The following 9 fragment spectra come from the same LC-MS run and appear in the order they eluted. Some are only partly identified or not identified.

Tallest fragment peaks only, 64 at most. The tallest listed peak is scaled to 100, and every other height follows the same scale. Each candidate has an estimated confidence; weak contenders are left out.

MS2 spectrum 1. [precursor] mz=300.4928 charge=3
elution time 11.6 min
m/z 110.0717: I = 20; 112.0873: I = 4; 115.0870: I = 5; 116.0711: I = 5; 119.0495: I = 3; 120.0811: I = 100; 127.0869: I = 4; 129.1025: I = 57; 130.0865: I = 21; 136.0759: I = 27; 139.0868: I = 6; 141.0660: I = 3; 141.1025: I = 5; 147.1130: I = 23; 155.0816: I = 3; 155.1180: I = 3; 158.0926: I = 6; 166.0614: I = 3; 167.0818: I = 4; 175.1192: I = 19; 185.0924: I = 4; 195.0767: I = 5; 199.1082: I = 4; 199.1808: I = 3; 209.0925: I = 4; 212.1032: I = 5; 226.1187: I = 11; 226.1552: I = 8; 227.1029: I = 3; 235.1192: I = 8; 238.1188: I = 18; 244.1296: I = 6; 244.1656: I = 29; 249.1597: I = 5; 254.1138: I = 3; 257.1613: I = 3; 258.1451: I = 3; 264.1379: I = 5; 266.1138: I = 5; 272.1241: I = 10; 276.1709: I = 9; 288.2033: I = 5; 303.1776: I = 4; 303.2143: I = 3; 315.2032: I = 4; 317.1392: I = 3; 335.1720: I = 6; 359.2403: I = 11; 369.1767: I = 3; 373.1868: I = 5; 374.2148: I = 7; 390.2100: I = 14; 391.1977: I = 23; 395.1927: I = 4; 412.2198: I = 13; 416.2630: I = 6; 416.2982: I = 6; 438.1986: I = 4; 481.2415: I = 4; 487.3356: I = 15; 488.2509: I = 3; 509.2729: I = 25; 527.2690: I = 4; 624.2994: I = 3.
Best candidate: FKDPN(-nh3)APK
Confidence in the match: 90%
Could also be: none found
Monoisotopic mass: 898.4549 Da
Precursor mass error: +1.9 ppm
Residues the ladder does not order: F1-K2
Peak annotations: {"120.0811": "imm. F", "129.1025": "y1-H2O+", "130.0865": "y1-NH3+", "147.1130": "y1+", "167.0818": "internal PN(-nh3)-CO", "195.0767": "internal PN(-nh3)", "226.1552": "y2-H2O+", "244.1296": "internal KD", "244.1656": "y2+", "266.1138": "internal PN(-nh3)A", "276.1709": "b2+", "315.2032": "y3+", "373.1868": "b3-H2O+", "391.1977": "b3+", "395.1927": "y4-NH3+", "412.2198": "y4+", "438.1986": "internal KDPN(-nh3)", "488.2509": "b4+", "509.2729": "y5+", "624.2994": "y6+"}

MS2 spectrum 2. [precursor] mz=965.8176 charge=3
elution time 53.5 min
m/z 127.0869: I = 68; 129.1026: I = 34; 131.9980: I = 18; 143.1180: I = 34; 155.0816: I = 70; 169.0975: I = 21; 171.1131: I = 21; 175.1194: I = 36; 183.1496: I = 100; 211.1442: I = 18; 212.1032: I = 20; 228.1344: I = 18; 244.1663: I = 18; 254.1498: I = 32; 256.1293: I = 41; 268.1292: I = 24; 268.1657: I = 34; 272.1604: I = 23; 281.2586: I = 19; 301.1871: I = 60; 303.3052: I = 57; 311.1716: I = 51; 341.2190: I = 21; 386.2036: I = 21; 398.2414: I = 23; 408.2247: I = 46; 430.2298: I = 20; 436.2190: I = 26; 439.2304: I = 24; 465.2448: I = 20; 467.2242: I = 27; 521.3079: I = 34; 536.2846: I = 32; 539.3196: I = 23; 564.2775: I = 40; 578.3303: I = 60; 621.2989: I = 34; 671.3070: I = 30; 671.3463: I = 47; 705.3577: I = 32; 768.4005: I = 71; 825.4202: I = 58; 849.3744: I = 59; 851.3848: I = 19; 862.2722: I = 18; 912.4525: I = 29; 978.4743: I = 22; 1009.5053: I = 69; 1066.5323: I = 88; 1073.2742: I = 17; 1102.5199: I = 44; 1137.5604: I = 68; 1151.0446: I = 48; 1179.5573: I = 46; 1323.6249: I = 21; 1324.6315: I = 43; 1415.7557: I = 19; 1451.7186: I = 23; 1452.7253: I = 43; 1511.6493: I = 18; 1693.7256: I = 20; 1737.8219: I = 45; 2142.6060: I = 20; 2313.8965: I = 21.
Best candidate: GLTGPIGPP(ox)GPAGAP(ox)GDKGEAGPSGPP(ox)GPTGAR
Confidence in the match: 30%
Could also be: none of these, 70%
Peak annotations: {"143.1180": "a2+", "171.1131": "b2+", "175.1194": "y1+", "244.1663": "a3+", "254.1498": "b3-H2O+", "256.1293": "internal TGP", "268.1292": "internal GPP(ox)", "268.1657": "internal GPI", "272.1604": "b3+", "311.1716": "b4-H2O+", "386.2036": "internal KGEA", "408.2247": "b5-H2O+", "436.2190": "internal PP(ox)GPA", "467.2242": "internal P(ox)GPAGA", "521.3079": "b6-H2O+", "539.3196": "b6+", "578.3303": "b7-H2O+", "671.3463": "y7+", "768.4005": "y8+", "825.4202": "y9+", "912.4525": "y10+", "1009.5053": "y11+", "1066.5323": "y12+", "1137.5604": "y13+", "1323.6249": "y15+", "1451.7186": "y16+"}

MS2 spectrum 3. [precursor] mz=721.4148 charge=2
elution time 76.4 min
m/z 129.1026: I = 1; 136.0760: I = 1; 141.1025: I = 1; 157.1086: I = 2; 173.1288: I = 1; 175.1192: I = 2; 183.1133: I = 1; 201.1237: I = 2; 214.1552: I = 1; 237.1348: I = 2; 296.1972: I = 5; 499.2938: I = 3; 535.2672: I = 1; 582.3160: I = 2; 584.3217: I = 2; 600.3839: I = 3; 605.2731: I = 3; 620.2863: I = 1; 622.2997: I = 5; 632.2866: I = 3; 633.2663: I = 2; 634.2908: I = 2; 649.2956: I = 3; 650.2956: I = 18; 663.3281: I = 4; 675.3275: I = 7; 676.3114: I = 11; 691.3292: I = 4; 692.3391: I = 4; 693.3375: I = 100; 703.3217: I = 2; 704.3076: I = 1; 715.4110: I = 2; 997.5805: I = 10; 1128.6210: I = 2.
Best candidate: VTIMPK(cam)DIQLAR
Confidence in the match: 40%
Could also be: none of these, 60%
Peak annotations: {"157.1086": "y1-H2O+", "173.1288": "a2+", "175.1192": "y1+", "183.1133": "b2-H2O+", "201.1237": "b2+", "296.1972": "b3-H2O+", "499.2938": "y8++", "600.3839": "y5+", "715.4110": "y6+", "997.5805": "y8+", "1128.6210": "y9+"}

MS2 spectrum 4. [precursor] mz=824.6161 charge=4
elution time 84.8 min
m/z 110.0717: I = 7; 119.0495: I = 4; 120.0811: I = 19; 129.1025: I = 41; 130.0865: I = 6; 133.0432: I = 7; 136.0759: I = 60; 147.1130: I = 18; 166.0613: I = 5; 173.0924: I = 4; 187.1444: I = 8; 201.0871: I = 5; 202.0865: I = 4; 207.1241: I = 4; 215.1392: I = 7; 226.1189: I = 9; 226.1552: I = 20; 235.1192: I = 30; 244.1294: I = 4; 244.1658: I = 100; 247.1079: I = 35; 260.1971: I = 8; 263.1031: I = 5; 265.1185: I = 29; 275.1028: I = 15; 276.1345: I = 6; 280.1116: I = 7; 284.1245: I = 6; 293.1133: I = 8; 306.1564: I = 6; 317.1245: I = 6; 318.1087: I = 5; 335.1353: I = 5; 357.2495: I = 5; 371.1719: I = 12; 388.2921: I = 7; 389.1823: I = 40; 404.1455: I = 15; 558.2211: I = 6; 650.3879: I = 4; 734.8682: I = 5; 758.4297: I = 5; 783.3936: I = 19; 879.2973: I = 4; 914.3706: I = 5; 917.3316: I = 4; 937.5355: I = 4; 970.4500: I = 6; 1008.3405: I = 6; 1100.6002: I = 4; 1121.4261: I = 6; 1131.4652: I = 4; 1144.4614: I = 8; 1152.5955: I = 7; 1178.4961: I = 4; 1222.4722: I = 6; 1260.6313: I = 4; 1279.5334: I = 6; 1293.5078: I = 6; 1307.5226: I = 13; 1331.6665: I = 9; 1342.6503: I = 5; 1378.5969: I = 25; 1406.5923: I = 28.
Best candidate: no peptide assigned

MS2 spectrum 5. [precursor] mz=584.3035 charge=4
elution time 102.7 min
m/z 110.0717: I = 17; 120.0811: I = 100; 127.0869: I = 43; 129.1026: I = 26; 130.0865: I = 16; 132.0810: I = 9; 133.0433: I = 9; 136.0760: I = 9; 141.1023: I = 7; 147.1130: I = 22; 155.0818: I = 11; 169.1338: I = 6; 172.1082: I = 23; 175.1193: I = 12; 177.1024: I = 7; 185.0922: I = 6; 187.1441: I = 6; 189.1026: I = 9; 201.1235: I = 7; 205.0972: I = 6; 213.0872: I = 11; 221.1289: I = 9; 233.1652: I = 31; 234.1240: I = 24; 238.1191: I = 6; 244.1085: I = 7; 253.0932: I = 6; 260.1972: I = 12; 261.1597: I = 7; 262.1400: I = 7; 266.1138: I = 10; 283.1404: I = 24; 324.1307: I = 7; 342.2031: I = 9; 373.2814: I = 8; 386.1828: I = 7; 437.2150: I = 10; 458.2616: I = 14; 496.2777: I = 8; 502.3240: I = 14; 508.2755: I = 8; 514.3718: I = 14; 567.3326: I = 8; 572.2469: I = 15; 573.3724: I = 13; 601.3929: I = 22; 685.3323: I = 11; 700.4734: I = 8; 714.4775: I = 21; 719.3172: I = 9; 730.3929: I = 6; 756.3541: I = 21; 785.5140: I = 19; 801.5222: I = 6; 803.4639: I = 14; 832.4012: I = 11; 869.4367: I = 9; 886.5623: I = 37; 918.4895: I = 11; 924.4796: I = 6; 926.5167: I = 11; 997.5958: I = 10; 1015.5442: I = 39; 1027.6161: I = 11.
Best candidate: LFTFHADIC(cam)TLPDTEK(cam)QIK
Confidence in the match: 40%
Could also be: none of these, 60%
Peak annotations: {"110.0717": "imm. H", "120.0811": "imm. F", "129.1026": "y1-H2O+", "130.0865": "y1-NH3+", "133.0433": "imm. C(cam)", "147.1130": "y1+", "233.1652": "a2+", "260.1972": "y2+", "261.1597": "b2+", "324.1307": "internal HAD", "386.1828": "internal TFH", "437.2150": "internal HADI", "508.2755": "y8++", "573.3724": "y4+", "756.3541": "internal PDTEK(cam)Q", "803.4639": "y6+", "832.4012": "b7+", "918.4895": "y7+", "1015.5442": "y8+"}

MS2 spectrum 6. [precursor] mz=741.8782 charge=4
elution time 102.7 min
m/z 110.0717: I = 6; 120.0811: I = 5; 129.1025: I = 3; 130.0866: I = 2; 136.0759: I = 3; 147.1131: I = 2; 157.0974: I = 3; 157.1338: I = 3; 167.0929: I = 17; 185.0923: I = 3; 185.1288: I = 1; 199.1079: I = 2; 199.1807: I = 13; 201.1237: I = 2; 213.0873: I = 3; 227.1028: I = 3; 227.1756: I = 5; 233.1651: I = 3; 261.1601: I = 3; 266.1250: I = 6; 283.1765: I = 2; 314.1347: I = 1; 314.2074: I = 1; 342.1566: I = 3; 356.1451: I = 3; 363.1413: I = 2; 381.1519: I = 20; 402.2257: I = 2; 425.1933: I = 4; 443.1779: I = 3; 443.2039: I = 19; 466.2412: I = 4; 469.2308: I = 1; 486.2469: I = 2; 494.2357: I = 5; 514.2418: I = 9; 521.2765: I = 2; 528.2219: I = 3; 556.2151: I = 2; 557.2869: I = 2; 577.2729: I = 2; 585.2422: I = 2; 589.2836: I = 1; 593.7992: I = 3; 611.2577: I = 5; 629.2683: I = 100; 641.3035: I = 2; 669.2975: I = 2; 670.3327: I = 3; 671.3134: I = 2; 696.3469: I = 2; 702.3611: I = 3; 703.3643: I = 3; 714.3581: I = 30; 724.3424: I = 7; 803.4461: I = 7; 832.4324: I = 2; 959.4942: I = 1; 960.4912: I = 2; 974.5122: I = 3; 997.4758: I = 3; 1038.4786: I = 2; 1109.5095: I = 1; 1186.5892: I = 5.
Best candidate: LISPEELPAHFGGTLTDPDGNPK(cam)C(cam)LTK
Confidence in the match: 40%
Could also be: none of these, 60%
Peak annotations: {"110.0717": "imm. H", "120.0811": "imm. F", "129.1025": "y1-H2O+", "130.0866": "y1-NH3+", "147.1131": "y1+", "199.1807": "a2+", "227.1756": "b2+", "314.2074": "b3+", "402.2257": "y6++", "521.2765": "y4+", "593.7992": "y10++", "803.4461": "y6+", "832.4324": "b16++", "974.5122": "y8+", "1186.5892": "y10+"}

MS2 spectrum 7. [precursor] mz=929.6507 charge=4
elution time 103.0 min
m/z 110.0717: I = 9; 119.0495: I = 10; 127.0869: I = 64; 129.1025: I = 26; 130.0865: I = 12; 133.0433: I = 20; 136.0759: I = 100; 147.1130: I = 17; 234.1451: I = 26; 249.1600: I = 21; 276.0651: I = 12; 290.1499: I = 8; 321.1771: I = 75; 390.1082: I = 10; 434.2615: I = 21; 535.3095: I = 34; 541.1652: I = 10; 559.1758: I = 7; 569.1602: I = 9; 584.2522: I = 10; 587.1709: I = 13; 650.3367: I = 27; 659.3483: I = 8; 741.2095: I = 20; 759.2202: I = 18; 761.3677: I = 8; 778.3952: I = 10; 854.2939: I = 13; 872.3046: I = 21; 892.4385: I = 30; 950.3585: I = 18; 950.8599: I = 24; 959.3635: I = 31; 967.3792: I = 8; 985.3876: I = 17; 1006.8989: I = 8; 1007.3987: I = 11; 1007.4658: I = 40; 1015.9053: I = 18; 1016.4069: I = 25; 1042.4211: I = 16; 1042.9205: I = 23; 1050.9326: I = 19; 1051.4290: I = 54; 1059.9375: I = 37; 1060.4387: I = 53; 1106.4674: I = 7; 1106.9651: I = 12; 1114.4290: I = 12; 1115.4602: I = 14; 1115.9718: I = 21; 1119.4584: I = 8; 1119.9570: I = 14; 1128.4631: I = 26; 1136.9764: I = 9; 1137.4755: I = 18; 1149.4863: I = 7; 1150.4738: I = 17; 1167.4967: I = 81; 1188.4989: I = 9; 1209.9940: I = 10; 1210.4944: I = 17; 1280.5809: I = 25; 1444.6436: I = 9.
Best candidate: no peptide assigned

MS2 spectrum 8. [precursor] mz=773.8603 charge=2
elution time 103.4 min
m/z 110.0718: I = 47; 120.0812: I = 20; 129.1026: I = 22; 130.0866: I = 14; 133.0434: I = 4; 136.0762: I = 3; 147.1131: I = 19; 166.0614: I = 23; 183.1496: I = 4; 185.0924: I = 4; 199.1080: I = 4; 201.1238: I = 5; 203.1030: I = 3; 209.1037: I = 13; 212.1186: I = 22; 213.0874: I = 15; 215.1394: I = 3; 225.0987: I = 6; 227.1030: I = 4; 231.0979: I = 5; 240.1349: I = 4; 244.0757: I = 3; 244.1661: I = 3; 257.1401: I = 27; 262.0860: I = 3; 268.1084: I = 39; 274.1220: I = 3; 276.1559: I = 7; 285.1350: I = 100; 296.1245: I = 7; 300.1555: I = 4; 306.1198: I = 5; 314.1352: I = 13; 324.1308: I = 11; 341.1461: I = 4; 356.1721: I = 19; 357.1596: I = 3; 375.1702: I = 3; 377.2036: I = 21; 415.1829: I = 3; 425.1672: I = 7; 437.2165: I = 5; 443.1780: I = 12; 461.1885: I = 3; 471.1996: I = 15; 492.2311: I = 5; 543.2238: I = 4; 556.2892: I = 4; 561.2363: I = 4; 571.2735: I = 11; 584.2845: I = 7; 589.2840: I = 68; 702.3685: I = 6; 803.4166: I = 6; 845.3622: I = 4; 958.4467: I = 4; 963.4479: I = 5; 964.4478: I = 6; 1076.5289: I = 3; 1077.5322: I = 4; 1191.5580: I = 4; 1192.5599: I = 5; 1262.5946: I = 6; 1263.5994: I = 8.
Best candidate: FHADIC(cam)TLPDTEK
Confidence in the match: 90%
Could also be: none found
Monoisotopic mass: 1545.7133 Da
Precursor mass error: -4.7 ppm
Species: Bos taurus
Termini: one end was not made by the enzyme
Residues the ladder does not order: F1-H2
Peak annotations: {"110.0718": "imm. H", "120.0812": "imm. F", "129.1026": "y1-H2O+", "130.0866": "y1-NH3+", "133.0434": "imm. C(cam)", "147.1131": "y1+", "185.0924": "internal PD-CO", "203.1030": "internal TE-CO", "209.1037": "internal HA", "213.0874": "internal PD", "215.1394": "internal TL", "231.0979": "internal TE", "244.0757": "internal C(cam)T-H2O", "257.1401": "a2+", "262.0860": "internal C(cam)T", "274.1220": "internal IC(cam)", "276.1559": "y2+", "285.1350": "b2+", "296.1245": "internal PDT-H2O", "300.1555": "internal ADI", "314.1352": "internal PDT", "324.1308": "internal HAD", "356.1721": "b3+", "357.1596": "internal IC(cam)T-H2O", "375.1702": "internal IC(cam)T", "377.2036": "y3+", "437.2165": "internal HADI", "443.1780": "internal PDTE", "471.1996": "b4+", "492.2311": "y4+", "556.2892": "a5+", "571.2735": "y5-H2O+", "584.2845": "b5+", "589.2840": "y5+", "702.3685": "y6+", "803.4166": "y7+", "845.3622": "b7+", "958.4467": "b8+", "963.4479": "y8+", "964.4478": "y8+ M+1", "1076.5289": "y9+", "1077.5322": "y9+ M+1", "1191.5580": "y10+", "1192.5599": "y10+ M+1", "1262.5946": "y11+", "1263.5994": "y11+ M+1"}

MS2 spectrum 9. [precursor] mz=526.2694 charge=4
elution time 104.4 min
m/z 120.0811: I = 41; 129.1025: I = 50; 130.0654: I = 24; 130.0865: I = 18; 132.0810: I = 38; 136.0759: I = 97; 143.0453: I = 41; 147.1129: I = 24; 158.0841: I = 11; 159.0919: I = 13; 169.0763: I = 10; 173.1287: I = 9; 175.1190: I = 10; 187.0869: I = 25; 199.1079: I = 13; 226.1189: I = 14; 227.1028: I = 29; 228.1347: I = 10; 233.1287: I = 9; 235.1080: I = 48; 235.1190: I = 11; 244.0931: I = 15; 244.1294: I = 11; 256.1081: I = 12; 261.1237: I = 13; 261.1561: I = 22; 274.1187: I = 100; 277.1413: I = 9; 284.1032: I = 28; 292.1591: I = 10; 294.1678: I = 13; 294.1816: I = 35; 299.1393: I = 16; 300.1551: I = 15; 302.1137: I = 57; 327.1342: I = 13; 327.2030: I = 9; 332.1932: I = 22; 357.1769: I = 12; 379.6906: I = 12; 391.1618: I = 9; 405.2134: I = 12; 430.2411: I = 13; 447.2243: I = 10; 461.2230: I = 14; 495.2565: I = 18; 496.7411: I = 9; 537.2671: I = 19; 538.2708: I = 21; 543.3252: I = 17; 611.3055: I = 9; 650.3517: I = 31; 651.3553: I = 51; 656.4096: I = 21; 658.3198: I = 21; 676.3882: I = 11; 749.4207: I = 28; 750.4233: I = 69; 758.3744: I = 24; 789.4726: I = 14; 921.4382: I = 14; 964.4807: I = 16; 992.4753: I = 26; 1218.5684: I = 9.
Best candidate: unidentified

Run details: The sample material stems from Mus musculus. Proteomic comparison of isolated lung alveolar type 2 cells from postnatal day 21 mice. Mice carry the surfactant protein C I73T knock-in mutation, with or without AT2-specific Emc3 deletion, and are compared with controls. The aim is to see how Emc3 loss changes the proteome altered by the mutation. Conditions of this sample: strain: C57BL/6J; material: isolated lung alveolar type 2 cells; genotype: Sftpc I73T knock-in with Emc3 deletion in AT2 cells (I73T/CreERT;Emc3 flox/flox). The peptides result from digestion with trypsin. The measurements used Q Exactive HF as the mass spectrometer and HCD for fragmentation.